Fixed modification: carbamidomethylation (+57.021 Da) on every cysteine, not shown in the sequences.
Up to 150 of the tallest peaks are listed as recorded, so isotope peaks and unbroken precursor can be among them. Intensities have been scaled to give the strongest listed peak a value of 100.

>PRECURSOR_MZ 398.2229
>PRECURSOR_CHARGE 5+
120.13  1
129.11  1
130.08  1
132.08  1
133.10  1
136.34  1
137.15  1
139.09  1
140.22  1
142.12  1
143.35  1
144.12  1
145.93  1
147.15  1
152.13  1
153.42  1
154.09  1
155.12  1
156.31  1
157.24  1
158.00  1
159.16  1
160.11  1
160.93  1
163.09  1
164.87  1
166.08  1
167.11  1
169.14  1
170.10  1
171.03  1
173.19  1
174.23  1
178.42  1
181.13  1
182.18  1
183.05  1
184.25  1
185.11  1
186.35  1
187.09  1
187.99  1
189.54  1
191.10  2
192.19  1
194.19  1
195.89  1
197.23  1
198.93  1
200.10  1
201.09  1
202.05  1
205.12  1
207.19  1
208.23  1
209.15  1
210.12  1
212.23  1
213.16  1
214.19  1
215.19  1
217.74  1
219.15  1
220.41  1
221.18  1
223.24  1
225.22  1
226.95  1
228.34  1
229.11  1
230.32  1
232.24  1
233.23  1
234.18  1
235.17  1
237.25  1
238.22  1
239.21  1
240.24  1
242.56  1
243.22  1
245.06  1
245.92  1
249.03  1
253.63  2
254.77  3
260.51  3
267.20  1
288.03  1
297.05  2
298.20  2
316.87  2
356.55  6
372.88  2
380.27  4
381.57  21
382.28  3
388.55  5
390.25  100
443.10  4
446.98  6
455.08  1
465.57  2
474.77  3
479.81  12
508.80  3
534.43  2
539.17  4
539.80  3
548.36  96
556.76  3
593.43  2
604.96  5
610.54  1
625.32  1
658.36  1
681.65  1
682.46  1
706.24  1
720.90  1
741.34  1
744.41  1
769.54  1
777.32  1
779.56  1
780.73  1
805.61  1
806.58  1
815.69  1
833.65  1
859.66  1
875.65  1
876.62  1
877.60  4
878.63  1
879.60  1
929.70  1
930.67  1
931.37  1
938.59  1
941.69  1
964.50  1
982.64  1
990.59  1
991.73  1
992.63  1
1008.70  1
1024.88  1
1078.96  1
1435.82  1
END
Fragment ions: y5(2+) at 297.05, y6(2+) at 390.25, y7(2+) at 446.98, b8(2+) at 474.77, b9(2+) at 548.36, b10(2+) at 604.96
Candidates, best first:
#1 AFK(+8.01)NDK(+8.01)IDFIWSHTLK(+8.01)	90%
PTMs: a heavy SILAC label on K3, a heavy SILAC label on K6 and a heavy SILAC label on K16; Chemical formula: C75[13C]18H139N17[15N]6O24; Precursor mass error: -0.4 ppm; Backbone bonds with an ion: 4 of 15; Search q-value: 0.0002; Protein match: Thioredoxin reductase (trxB, P66010); Residues: 189-204; Protein's organism: Staphylococcus aureus; Precursor neutral mass: 1986.078 Da; Residues the ladder does not order: A1-D8, S12-K16

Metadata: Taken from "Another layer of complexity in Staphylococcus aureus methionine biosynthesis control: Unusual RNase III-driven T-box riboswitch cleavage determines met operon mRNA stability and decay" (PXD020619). Derived from Staphylococcus aureus subsp. aureus str. Newman. Recorded for this sample: strain: Newman; material: cells; medium: chemically defined medium without methionine; treatment: methionine addition after methionine deprivation; dose: 10 mM methionine. Protease used: trypsin. MS2 resolution: low (0.5 m/z tolerance).